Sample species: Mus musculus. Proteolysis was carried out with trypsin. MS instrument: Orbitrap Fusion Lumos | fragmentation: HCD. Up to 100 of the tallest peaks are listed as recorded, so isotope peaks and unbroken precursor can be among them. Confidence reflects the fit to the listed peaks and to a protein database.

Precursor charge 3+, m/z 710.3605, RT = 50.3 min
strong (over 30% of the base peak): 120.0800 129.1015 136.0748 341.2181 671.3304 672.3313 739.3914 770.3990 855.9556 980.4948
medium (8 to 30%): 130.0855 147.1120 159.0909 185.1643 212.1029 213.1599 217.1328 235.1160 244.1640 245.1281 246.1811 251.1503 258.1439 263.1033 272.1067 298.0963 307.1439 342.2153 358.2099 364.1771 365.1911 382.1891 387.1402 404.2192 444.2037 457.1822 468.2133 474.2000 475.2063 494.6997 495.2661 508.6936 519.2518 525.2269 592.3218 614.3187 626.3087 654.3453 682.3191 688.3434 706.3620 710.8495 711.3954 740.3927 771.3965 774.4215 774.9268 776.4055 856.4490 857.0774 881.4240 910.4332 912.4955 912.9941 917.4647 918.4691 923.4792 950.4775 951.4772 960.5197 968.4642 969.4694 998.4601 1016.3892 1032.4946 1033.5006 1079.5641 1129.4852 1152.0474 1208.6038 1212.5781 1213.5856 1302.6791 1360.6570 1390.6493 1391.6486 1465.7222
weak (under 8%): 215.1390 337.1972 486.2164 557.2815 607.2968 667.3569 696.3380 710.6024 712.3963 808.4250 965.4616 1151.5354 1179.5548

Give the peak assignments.
147.1120	y1+
307.1439	y2+
444.2037	y3+
557.2815	y4+
614.3187	y5+
671.3304	y6+
770.3990	y7+
917.4647	y8+
1032.4946	y9+
1179.5548	y10+
1390.6493	y12+
245.1281	b2+
382.1891	b3+
626.3087	b5+
739.3914	b6+
950.4775	b8+
1212.5781	b10+
129.1015	y1-H2O+
130.0855	y1-NH3+
364.1771	b3-H2O+
1079.5641	b9-H2O+
217.1328	a2+
711.3954	a6+
212.1029	internal PN
251.1503	internal LH
263.1033	internal FD
298.0963	internal HC[Carbamidomethyl]
358.2099	internal PFL
365.1911	internal GGLH
474.2000	internal PNFD
592.3218	internal PHPFL
120.0800	F immonium
475.2063	internal PNFD isotope
672.3313	y6+ isotope
712.3963	a6+ isotope
740.3927	b6+ isotope
771.3965	y7+ isotope
918.4691	y8+ isotope
951.4772	b8+ isotope
1033.5006	y9+ isotope
1213.5856	b10+ isotope
1391.6486	y12+ isotope

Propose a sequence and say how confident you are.
FPHPFLPNFDFVGGLHC[Carbamidomethyl]K
Certainty: fairly high

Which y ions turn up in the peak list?
y1, y2, y3, y4, y5, y6, y7, y8, y9, y10 and y12.

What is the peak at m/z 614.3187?
m/z 614.3187 is y5+: the last 5 residues (GLHCK), charge 1+.

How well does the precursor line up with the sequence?
The calculated m/z comes out at 710.3524, for an error of +11.4 ppm.